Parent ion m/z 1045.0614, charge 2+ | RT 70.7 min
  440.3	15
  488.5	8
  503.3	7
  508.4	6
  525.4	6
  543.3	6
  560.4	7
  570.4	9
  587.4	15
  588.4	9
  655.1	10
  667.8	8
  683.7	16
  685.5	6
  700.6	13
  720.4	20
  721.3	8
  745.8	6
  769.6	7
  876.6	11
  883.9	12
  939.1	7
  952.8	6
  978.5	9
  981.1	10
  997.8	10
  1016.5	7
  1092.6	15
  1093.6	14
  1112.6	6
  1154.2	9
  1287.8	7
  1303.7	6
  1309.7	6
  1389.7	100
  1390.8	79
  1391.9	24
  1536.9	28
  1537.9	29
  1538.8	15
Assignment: IVLNIFPSIDTGVC(cam)AQSVR [secure]
Modified residues: carbamidomethylation on C14
Theoretical neutral mass: 2088.1038 Da
Explained intensity: 65%
Backbone bonds with an ion: 9 of 18
Protein match: Thiol peroxidase (tpx, U1GFK4)
Protein positions: 46-64
Ion assignments: 560.4 = y5 | 720.4 = y6 | 876.6 = y8 | 1092.6 = y10 | 1389.7 = y13 | 1536.9 = y14 | 939.1 = y17²⁺ | 440.3 = b4 | 700.6 = b6 | 997.8 = b9 | 1112.6 = b10 | 543.3 = y5-NH3 | 683.7 = b6-NH3 | 525.4 = a5 | 769.6 = a7 | 721.3 = y6 iso1 | 1390.8 = y13 iso1 | 1537.9 = y14 iso1

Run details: Sample source (organism): Cutibacterium granulosum DSM 20700. enzyme=trypsin. The fragmentation method was CID, and the measurements were made on Orbitrap Fusion Lumos. Fragments were measured at unit resolution, so match them within 0.5 m/z.